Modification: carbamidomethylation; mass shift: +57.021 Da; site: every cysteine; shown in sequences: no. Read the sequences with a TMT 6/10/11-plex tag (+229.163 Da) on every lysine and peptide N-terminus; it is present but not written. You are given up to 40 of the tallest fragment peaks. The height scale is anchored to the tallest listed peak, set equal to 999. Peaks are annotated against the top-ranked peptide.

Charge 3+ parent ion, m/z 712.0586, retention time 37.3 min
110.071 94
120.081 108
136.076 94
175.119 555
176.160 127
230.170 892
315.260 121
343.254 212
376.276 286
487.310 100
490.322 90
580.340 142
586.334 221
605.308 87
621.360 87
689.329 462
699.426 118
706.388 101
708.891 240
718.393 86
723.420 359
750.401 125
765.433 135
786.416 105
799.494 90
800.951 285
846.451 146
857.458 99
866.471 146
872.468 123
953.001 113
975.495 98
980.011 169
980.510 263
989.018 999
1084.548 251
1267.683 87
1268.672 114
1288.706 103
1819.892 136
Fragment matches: y_1+ = 175.119; tag ion = 230.170; internal-KE = 487.310; b_6++ = 580.340; y_5+ = 605.308; b_4+ = 689.329; precursor-NH3+++ = 706.388; b_8++ = 708.891; y_6+ = 718.393; y_10++ = 723.420; b_9++ = 765.433; b_10++ = 800.951; y_7+ = 846.451; b_11++ = 866.471; y_8+ = 975.495; b_7+ = 1288.706
Candidate sequences:
1) SQEDLKEQLAMVER (high, 99%)
Modifications: only the fixed ones
Elemental formula: C85[13C]8H158N22[15N]2O30S
Calculated mass: 2133.1505 Da
Mass error: +1.6 ppm
Explained intensity: 48%
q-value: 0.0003
Precursor neutral mass: 2133.154 Da
Stretches of unproven order: S1-D4, L5-K6, V12-E13

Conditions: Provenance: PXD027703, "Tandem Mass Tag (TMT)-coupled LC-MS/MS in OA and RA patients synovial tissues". The sample under study is from Homo sapiens. Sample conditions: run type: fraction series; material: synovial tissue; mixed groups: rheumatoid arthritis pools and osteoarthritis pools; extract: high pH reversed-phase peptide fraction. Digestion enzyme: trypsin. Fragmentation: HCD; instrument: Q Exactive.